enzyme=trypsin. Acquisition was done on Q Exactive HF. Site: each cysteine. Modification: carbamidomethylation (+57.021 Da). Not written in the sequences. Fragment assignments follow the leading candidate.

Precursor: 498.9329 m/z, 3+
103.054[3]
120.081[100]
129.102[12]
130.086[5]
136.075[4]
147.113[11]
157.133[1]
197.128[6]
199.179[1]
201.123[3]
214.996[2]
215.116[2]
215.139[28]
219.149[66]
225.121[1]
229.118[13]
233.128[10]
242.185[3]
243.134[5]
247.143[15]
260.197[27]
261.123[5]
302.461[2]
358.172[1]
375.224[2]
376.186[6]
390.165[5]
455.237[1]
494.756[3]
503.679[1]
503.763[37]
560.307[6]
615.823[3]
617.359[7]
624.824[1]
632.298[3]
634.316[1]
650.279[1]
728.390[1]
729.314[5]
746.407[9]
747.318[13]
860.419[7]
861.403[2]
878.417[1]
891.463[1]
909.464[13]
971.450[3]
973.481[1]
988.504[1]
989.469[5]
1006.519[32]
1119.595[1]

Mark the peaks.
y1 +K 147.113, y2 +L 260.197, y3 +D 375.224, y5 +NK 617.359, y6 +E 746.407, y7 +Y 909.464, y7++ 455.237, y8 +P 1006.519, y8++ 503.763, y9 +L 1119.595, y9++ 560.307, y10++ +E 624.824, b2 +FV 247.143, b3 +E 376.186, b7 878.417, y1-H2O 129.102, y1-NH3 130.086, y2-H2O 242.185, y6-H2O 728.390, y7-H2O 891.463, y8-H2O 988.504, y8-H2O++ 494.756, y10-H2O++ 615.823, b3-H2O 358.172, b7-H2O 860.419, a2 219.149, internal VE-CO 201.123, internal EL-CO 215.139, internal EL-H2O 225.121, internal VE 229.118, internal PY-CO 233.128, internal EL 243.134, internal PY 261.123, internal PYE 390.165, internal PYENK 632.298, immonium F 120.081, immonium Y 136.075

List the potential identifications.
FVELPYENKDLK
Match confidence: 0.99
Competing matches: -